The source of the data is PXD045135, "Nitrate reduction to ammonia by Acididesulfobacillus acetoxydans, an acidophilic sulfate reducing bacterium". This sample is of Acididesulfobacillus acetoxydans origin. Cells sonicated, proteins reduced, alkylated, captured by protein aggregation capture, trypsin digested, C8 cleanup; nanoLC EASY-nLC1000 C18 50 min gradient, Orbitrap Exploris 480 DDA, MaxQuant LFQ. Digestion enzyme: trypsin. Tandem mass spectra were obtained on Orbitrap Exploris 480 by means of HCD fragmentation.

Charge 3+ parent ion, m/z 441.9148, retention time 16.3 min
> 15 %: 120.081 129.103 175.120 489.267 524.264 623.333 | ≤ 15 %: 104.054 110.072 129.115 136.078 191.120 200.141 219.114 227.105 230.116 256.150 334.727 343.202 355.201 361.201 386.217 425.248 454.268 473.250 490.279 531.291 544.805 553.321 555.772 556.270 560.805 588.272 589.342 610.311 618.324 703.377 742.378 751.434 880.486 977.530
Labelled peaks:
ion	m/z
imm F	120.081
imm R	129.115
imm Y	136.078
y_1	175.120
a_2	191.120
internal-AK	200.141
b_2	219.114
internal-PE	227.105
internal-KPE	355.201
y_2	361.201
internal-PEKV	454.268
y_7++	489.267
y_3	524.264
y_8-NH3++	544.805
y_8++	553.321
y_4	623.333
y_5	751.434
y_7	977.530
First choice: FAKPEKVYWR
Match confidence: 0.99
Modifications: none
Molecular formula: C65H94N16O14
Theoretical neutral mass: 1322.7135 Da
Error: +6.8 ppm
Share of listed intensity explained: 64%
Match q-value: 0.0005
Organism: Acididesulfobacillus acetoxydans
Specificity: one end was not made by the enzyme
Stretches of unproven order: F1-A2, P4-E5